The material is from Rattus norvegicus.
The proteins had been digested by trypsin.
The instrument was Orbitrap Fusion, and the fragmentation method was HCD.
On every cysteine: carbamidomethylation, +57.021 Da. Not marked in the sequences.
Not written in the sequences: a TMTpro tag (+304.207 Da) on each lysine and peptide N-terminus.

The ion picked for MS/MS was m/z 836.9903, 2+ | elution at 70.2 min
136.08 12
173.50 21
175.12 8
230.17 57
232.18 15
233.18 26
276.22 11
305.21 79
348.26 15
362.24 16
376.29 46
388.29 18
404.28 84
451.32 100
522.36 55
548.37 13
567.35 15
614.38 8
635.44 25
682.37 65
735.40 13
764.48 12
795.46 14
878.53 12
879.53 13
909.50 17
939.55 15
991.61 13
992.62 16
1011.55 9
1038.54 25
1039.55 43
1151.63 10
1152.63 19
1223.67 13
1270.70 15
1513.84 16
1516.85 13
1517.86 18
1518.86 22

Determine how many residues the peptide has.
Length: 9 residues.

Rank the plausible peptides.
VYDLNEIAK
Estimated confidence: near certain, 99%

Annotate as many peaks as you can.
imm(Y) 136.08 | cleaved tag 305.21 | a(1) 376.29 | b(1) 404.28 | y(1) 451.32 | y(2) 522.36 | b(2) 567.35 | y(3) 635.44 | b(3) 682.37 | y(4) 764.48 | b(4) 795.46 | y(5) 878.53 | y(5) 13C 879.53 | b(5) 909.50 | y(6) 991.61 | y(6) 13C 992.62 | b(6) 1038.54 | b(7) 1151.63

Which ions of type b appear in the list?
b1, b2, b3, b4, b5, b6 and b7.

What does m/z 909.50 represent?
Assignment for m/z 909.50: b(5), i.e. the first 5 residues (VYDLN), charge 1+.